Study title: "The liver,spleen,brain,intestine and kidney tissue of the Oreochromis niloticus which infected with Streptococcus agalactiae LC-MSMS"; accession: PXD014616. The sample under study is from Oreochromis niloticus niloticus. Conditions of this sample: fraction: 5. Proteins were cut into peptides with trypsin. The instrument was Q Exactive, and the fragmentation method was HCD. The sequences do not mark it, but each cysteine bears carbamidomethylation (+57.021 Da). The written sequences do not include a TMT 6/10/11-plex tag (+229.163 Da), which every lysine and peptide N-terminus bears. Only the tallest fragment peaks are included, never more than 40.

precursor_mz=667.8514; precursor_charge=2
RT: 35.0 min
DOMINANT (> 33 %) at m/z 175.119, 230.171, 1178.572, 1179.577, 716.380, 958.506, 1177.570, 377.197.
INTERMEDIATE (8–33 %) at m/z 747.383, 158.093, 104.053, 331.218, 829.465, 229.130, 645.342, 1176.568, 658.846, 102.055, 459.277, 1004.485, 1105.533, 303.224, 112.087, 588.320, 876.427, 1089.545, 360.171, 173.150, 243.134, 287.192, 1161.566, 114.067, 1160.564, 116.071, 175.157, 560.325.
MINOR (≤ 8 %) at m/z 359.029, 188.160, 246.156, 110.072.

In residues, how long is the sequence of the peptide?
Number of residues: 10.

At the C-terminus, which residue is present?
Arginine, i.e. R.

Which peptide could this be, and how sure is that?
1) TQEGALEMAR: high, 99%

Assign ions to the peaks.
y1 175.119, y2 246.156, y3 377.197, y7 747.383, y8 876.427, y9 1004.485, b1 331.218, b2 459.277, b3 588.320, b4 645.342, b5 716.380, b6 829.465, b7 958.506, b8 1089.545, y1-NH3 158.093, y2-NH3 229.130, y3-NH3 360.171, a1 303.224, a3 560.325, prec-H2O++ 658.846, internal-LE 243.134, immonium E 102.055, immonium M 104.053, immonium R-NH3 112.087, intact tag 230.171